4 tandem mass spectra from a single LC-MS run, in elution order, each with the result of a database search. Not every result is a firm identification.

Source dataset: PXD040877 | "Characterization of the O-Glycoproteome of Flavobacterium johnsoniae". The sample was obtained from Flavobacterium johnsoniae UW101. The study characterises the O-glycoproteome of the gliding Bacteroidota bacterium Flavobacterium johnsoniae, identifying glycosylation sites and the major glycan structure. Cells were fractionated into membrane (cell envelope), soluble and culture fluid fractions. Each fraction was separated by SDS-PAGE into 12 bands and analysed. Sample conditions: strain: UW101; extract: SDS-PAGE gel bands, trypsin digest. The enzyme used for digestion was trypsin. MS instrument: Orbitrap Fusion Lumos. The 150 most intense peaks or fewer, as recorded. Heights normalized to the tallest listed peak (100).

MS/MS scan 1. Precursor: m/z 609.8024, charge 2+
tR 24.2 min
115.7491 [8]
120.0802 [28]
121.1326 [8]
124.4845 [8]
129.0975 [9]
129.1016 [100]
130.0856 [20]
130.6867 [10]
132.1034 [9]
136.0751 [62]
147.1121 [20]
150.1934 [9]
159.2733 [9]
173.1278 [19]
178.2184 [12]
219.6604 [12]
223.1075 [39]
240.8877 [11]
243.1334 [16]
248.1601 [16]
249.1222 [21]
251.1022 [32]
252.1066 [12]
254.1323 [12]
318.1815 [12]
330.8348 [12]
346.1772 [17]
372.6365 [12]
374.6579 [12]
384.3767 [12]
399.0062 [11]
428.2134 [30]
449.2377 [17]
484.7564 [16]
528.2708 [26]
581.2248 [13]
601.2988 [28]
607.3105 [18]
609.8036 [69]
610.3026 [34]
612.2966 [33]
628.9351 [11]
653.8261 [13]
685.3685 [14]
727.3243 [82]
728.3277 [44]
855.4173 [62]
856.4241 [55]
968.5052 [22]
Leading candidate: YSIKDYSNTK
Certainty: 0.99
Theoretical neutral mass: 1217.5928 Da
Protein: Membrane protein involved in aromatic hydrocarbon degradation (Fjoh_4941, A5FA29)
Specificity: one end was not made by the enzyme
Marked peaks: y_1+ +K = 147.1121, y_2+ +T = 248.1601, y_4+ +SN = 449.2377, y_5+ +Y = 612.2966, y_6+ +D = 727.3243, y_7+ +K = 855.4173, y_7++ = 428.2134, y_8+ +I = 968.5052, y_8++ = 484.7564, y_9++ +S = 528.2708, b_2+ +YS = 251.1022, b_5+ +IKD = 607.3105, y_1-H2O+ = 129.1016, y_1-NH3+ = 130.0856, b_3-H2O+ = 346.1772, a_2+ = 223.1075, precursor++ = 609.8036, Y immonium = 136.0751, b_2+ 13C = 252.1066, precursor++ 13C = 610.3026, y_6+ 13C = 728.3277, y_7+ 13C = 856.4241

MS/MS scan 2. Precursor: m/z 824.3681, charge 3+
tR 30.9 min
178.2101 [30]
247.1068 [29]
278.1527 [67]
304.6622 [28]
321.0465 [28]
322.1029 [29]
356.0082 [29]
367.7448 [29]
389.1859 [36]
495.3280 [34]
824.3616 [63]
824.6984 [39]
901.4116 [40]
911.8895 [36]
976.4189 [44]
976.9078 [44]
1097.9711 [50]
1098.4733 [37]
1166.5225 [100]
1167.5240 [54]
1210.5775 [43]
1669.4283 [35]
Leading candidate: [Delta:H(2)C(2)]-YGEKDEVC[Carbamidomethyl]NAIGAHHDEIEMK
Certainty: 0.35
Close rivals: something else, probability 0.65
Marked peaks: y_2+ +MK = 278.1527, y_7+ = 901.4116, y_10+ +GAH = 1166.5225, b_2+ +[Delta:H(2)C(2)]-YG = 247.1068, b_16++ = 911.8895, b_17++ +E = 976.4189, y_3-H2O+ = 389.1859, y_10+ 13C = 1167.5240

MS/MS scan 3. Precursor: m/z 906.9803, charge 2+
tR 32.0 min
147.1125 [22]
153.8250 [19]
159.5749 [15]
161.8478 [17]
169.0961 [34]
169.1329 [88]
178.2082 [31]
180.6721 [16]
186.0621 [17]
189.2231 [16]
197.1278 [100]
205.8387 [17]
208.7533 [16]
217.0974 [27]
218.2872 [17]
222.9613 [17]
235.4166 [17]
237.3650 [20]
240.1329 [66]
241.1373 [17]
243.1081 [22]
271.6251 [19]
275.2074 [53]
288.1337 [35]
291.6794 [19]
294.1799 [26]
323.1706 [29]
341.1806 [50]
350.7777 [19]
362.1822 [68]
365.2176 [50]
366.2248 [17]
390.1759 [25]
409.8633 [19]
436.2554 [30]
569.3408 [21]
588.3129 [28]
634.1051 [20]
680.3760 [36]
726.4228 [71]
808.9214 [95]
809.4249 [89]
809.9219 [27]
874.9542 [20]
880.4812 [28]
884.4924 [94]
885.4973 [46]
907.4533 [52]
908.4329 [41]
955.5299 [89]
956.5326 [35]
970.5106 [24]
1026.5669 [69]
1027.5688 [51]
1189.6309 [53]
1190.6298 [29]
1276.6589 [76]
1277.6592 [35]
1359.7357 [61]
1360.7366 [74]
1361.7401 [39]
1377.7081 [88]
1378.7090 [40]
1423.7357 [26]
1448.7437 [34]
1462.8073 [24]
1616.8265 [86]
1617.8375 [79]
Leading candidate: [Delta:H(2)C(2)]-VAPAATSYAAGTPSPAARK
Certainty: 0.90
Theoretical neutral mass: 1811.9530 Da
Protein: Dihydrolipoyllysine-residue succinyltransferase component of 2-oxoglutarate dehydrogenase complex (Fjoh_1255, A5FKI1)
Marked peaks: y_1+ +K = 147.1125, y_7+ = 726.4228, y_9+ +GT = 884.4924, y_10+ +A = 955.5299, y_11+ +A = 1026.5669, y_12+ +Y = 1189.6309, y_13+ +S = 1276.6589, y_14+ +T = 1377.7081, y_15+ +A = 1448.7437, y_17+ +PA = 1616.8265, y_17++ = 808.9214, b_2+ +[Delta:H(2)C(2)]-VA = 197.1278, b_3+ +P = 294.1799, b_4+ +A = 365.2176, b_5+ +A = 436.2554, a_2+ = 169.1329, internal AP = 169.0961, internal APA = 240.1329, internal PAAT = 341.1806, internal APA 13C = 241.1373, b_4+ 13C = 366.2248, y_17++ 13C = 809.4249, y_17++ 13C2 = 809.9219, y_9+ 13C = 885.4973, y_10+ 13C = 956.5326, y_11+ 13C = 1027.5688, y_12+ 13C = 1190.6298, y_13+ 13C = 1277.6592, y_14+ 13C = 1378.7090, y_17+ 13C = 1617.8375

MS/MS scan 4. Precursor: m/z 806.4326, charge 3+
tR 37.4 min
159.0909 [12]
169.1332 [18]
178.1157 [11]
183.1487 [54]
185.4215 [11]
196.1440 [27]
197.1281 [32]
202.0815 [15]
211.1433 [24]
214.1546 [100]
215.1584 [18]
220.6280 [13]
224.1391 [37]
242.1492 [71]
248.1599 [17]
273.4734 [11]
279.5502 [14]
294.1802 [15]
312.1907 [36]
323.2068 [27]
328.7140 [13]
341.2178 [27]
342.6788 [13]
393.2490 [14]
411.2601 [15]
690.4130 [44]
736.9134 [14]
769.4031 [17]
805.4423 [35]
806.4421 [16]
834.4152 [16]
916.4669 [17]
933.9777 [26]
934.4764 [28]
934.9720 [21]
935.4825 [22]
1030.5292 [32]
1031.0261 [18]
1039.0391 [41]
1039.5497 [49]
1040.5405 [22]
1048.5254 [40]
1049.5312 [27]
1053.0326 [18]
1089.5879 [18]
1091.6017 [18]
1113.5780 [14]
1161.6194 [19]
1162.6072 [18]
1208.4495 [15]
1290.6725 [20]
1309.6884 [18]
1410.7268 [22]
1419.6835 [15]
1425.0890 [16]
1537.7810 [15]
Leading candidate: QIVPITVEQTFINEN[Deamidated]GKKETK
Certainty: 0.85
Close rivals: something else, probability 0.15
Theoretical neutral mass: 2416.2850 Da
Protein: acetyl-CoA C-acyltransferase (Fjoh_4755, A5FAL9)
Marked peaks: y_2+ +TK = 248.1599, y_6+ = 690.4130, y_9+ +NEN[Deamidated] = 1048.5254, y_10+ +I = 1161.6194, y_13+ +QTF = 1537.7810, y_16++ +TVE = 933.9777, y_18++ +PI = 1039.0391, b_2+ +QI = 242.1492, b_3+ +V = 341.2178, y_8-H2O+ = 916.4669, y_11-H2O+ = 1290.6725, b_2-H2O+ = 224.1391, b_3-H2O+ = 323.2068, b_10-H2O+ = 1091.6017, a_2+ = 214.1546, internal VP-CO = 169.1332, internal PI-CO = 183.1487, internal VP = 197.1281, internal PI = 211.1433, internal PIT-H2O = 294.1802, internal PIT = 312.1907, internal VPIT = 411.2601, a_2+ 13C = 215.1584, y_16++ 13C = 934.4764, y_16++ 13C2 = 934.9720, y_18++ 13C = 1039.5497, y_9+ 13C = 1049.5312